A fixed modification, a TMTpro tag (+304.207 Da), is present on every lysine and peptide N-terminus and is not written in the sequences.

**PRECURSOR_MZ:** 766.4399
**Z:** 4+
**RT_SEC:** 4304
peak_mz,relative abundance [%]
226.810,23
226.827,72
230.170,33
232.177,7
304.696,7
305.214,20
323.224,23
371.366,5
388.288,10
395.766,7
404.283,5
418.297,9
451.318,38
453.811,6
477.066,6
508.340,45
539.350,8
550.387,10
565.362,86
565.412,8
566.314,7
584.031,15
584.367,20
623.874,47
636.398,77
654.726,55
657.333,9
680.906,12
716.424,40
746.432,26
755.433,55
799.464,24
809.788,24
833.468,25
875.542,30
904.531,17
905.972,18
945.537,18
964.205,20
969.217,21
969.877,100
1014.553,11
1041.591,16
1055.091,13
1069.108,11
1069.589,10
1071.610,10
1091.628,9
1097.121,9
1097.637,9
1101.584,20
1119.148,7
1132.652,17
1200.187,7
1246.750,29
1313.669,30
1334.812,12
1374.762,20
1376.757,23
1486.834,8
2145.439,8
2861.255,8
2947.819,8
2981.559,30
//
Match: FRPLTLVDAKPDSSGAYAGGK (high)
PTMs: only the fixed ones
Intensity explained: 52%
Backbone bonds with an ion: 11 of 20
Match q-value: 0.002
Protein: YARHG domain-containing protein (Bd2480, Q6MKC2)
Organism: Bdellovibrio bacteriovorus
Residues whose order the peaks leave open: F1-R2, P3-D8, A9-K10, P11-D12, S14-G15
Marked peaks: 565.36 (y3) | 636.40 (y4) | 654.73 (b12+++) | 755.43 (b16+++) | 623.87 (b8++) | 508.34 (y2) | 716.42 (internal DAKP) | 451.32 (y1) | 875.54 (b10++) | 1313.67 (y11) | 1246.75 (b8) | 833.47 (b18+++) | 809.79 (b17+++) | 799.46 (y5) | 305.21 (tag ion) | 1101.58 (y9) | 584.37 (b10+++ isotope) | 1132.65 (b16++) | 584.03 (b10+++) | 1014.55 (y8) | 657.33 (y11++) | 1097.12 (b15++) | 304.70 (b2++)

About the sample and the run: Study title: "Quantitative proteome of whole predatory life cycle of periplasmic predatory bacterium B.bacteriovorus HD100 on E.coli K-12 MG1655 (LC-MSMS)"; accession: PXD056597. Origin (species): Bdellovibrio bacteriovorus HD100. Enzyme: trypsin. Spectra were acquired on Orbitrap Fusion Lumos.